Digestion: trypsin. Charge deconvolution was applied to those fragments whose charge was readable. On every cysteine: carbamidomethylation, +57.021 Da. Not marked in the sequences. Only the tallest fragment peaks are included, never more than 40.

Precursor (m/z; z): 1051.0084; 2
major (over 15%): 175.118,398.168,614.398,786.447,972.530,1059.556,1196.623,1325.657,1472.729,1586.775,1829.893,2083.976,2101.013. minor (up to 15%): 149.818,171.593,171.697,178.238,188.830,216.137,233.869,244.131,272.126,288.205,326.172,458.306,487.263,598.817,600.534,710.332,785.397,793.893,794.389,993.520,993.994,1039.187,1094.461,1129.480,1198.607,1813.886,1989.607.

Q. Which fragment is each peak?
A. 175.118 is y1 +R, 288.205 is y2 +L, 458.306 is y4 +AV, 614.398 is y6 +GV, 786.447 is y8 +GD, 972.530 is y9 +W, 1059.556 is y10 +S, 1196.623 is y11 +H, 598.817 is y11++, 1325.657 is y12 +E, 1472.729 is y13 +F, 1586.775 is y14 +N, 793.893 is y14++, 1829.893 is y17 +SGV, 272.126 is b3 +DGV, 1129.480 is b11, 398.168 is b5-H2O, 244.131 is a3, 2101.013 is prec, 794.389 is y14++ isotope

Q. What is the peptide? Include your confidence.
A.
#1 DGVSGVNFEHSWGDGVAVLR, 0.99

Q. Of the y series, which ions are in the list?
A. y1, y2, y4, y6, y8, y9, y10, y11, y12, y13, y14 and y17.